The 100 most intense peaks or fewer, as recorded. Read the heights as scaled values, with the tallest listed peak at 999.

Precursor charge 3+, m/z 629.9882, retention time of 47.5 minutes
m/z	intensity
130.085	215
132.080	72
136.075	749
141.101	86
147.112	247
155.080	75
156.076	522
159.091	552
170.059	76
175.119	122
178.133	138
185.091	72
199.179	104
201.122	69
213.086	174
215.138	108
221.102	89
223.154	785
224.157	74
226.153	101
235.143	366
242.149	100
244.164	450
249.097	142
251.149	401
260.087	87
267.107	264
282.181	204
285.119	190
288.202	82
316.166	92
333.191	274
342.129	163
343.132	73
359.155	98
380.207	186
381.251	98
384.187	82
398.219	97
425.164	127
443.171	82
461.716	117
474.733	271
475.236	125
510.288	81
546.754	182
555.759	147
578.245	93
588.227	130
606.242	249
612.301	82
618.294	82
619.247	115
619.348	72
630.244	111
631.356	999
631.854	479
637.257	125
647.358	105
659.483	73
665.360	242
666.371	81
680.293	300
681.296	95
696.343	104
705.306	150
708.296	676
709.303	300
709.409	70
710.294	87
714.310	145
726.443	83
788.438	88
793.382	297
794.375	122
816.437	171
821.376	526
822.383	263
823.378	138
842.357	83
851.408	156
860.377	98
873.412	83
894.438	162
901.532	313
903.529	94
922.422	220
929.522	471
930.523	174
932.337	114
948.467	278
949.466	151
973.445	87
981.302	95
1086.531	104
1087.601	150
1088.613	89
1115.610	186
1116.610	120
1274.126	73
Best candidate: HIFWGSGSHTLPALVEH, probability 95%
Modified residues: none
Chemical formula: C88H126N24O23
Theoretical neutral mass: 1886.9428 Da
Error: +0.0 ppm
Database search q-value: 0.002
Precursor neutral mass: 1886.943 Da
Termini: one end was not made by the enzyme
Explained peaks:
y1+: 156.08
y2+: 285.12
y3+: 384.19
y6+: 665.36
b2+: 251.15
b3+: 398.22
b10++: 555.76
b11++: 612.30
b13++: 696.34
y2-H2O+: 267.11
y6-H2O+: 647.36
b3-H2O+: 380.21
b10-H2O++: 546.75
a2+: 223.15
internal-LPA: 282.18
internal-PALV: 381.25
internal-PALVE: 510.29
Imm-W: 159.09
a2+ isotope: 224.16

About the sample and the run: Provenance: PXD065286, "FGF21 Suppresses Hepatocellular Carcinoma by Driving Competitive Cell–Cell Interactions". Taxonomy: Canis lupus familiaris. Experimental condition: strain: MDCK; material: cells; genotype: FLAG-tagged ASK1 stable expression with tetracycline-inducible Scrib shRNA; extract: biotin switch, anti-FLAG immunoprecipitation of ASK1, trypsin digest. The peptides come from proteins digested with trypsin. Spectra from Q Exactive.